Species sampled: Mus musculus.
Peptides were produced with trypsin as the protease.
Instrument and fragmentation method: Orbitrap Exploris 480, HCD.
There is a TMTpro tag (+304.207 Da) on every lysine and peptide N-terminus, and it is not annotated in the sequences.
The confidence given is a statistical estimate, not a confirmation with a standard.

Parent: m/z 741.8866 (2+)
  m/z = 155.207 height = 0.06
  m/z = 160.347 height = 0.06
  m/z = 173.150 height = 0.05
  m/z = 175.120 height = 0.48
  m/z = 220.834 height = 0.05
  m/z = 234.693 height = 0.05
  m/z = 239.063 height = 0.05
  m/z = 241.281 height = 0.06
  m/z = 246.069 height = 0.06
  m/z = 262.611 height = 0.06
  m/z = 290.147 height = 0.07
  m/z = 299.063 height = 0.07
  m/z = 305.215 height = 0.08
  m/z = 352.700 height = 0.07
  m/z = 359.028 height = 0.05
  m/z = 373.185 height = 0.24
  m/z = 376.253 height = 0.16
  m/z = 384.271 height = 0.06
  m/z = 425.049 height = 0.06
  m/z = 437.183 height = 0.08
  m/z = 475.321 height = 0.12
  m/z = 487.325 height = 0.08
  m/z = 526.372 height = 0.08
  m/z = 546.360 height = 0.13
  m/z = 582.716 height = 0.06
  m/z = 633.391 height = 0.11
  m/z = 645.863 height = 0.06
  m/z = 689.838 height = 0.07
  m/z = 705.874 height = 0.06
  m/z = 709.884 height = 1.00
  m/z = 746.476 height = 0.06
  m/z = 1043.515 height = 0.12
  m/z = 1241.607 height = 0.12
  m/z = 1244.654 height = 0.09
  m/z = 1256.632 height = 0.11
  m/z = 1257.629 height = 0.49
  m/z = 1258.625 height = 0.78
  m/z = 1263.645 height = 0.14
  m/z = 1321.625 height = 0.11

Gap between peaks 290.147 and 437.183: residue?
The step is 147.036; methionine (M) with oxidation has residue mass 147.035 and matches it.

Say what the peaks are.
175.120 y1
290.147 y2
437.183 y3
376.253 b1
475.321 b2
546.360 b3
633.391 b4
746.476 b5
373.185 y3-CH4SO
1043.515 y10-CH4SO
1244.654 b10-CH4SO
709.884 precursor-CH4SO++
305.215 tag ion

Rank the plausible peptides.
AVASLQGDM[Oxidation]DR
Est. probability: 99%
Lower-ranked matches: none in contention

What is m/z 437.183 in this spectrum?
Peak at m/z 437.183, assigned y3: the last 3 residues (MDR), charge 1+.